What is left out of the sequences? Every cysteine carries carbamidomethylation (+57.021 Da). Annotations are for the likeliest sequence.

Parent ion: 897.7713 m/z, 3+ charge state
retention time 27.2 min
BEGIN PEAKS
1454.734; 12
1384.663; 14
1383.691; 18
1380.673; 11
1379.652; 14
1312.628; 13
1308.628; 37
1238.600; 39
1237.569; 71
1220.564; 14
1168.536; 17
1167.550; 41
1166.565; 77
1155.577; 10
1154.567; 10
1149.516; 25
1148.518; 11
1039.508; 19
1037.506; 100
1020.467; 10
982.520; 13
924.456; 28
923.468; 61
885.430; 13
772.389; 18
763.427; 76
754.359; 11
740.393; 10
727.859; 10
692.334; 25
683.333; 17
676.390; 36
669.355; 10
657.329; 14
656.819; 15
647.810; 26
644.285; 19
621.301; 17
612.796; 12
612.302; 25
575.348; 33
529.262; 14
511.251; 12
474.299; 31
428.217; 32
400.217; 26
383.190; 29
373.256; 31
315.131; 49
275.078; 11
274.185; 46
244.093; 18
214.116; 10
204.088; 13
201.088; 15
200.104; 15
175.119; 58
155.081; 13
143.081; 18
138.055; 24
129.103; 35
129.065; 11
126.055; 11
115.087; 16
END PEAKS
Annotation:
175.119: y1
274.185: y2
373.256: y3
474.299: y4
575.348: y5
676.390: y6
763.427: y7
923.468: y8
1037.506: y9
1166.565: y10
1237.569: y11
1308.628: y12
1379.652: y13
129.065: b2
200.104: b3
315.131: b4
428.217: b5
529.262: b6
644.285: b7
772.389: b8
982.520: b10
1154.567: b12
621.301: b13²⁺
1312.628: b14
656.819: b14²⁺
1383.691: b15
692.334: b15²⁺
1454.734: b16
727.859: b16²⁺
1020.467: y9-NH3
1148.518: y10-H2O
1149.516: y10-NH3
1220.564: y11-NH3
511.251: b6-H2O
754.359: b8-H2O
612.302: b13-H2O²⁺
612.796: b13-NH3²⁺
647.810: b14-H2O²⁺
683.333: b15-H2O²⁺
400.217: a5
115.087: internal AA-CO
143.081: internal AA
201.088: internal AE
214.116: internal AAA
244.093: internal EN
275.078: internal NC
383.190: internal PLGD
1155.577: b12 iso1
Top candidate: AGADLTDKPLGDSAAAAENCSTTTVVR
Assignment confidence: 0.99
Formula: C109H183N33O44S | Precursor mass error: +3.8 ppm | Explained intensity: 80% | Backbone bonds with an ion: 23 of 26 | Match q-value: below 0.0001

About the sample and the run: Origin (species): Arabidopsis thaliana. Sample details: strain: Col-0; material: seedling nuclei; time: 15-day-old seedlings; medium: MS medium with 1% sucrose; extract: nuclear protein extract. The protease used was trypsin. Instrument: Q Exactive Plus.